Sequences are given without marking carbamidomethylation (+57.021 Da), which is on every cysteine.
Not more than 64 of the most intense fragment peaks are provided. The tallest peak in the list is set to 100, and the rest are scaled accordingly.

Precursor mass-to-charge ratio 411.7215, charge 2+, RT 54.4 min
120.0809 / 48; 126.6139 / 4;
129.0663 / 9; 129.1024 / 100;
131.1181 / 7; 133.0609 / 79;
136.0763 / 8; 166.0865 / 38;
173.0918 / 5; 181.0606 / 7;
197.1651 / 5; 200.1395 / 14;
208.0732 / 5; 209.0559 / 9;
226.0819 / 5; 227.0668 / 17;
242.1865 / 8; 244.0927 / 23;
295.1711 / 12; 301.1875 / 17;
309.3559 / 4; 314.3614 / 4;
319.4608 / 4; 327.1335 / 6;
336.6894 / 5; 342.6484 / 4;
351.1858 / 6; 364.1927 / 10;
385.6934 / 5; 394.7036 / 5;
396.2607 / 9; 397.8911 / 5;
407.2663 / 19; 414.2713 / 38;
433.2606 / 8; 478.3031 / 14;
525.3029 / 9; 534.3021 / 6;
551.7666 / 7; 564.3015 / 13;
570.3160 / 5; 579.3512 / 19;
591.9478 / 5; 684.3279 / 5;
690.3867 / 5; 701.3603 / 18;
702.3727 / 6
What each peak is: 166.0865 y1 | 407.2663 y3 | 478.3031 y4 | 579.3512 y5 | 244.0927 b2 | 690.3867 y6-NH3 | 226.0819 b2-H2O | 227.0668 b2-NH3 | 327.1335 b3-H2O | 301.1875 int(TAK) | 414.2713 int(TAKL) | 120.0809 imm(F)
Potential peptides:
- DQTAKLF (firm)
Mods: none
Chemical formula: C37H59N9O12
Calculated mass: 821.4283 Da
Mass error: +0.2 ppm
Matched intensity: 38%
Backbone bonds with an ion: 4 of 6
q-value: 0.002
From protein: Eukaryotic translation initiation factor 3 subunit I (LOC113494477, A0A7E5VK21)

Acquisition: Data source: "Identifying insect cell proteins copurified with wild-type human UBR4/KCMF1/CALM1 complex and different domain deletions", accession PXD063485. Source species: Trichoplusia ni. Sample conditions: strain: High Five cells; material: purified recombinant human UBR4/KCMF1/CALM1 complex with copurified insect proteins; extract: HisTrap affinity and size-exclusion purification. Proteolysis was carried out with Asp-N. MS instrument: Orbitrap Exploris 480 | fragmentation: HCD.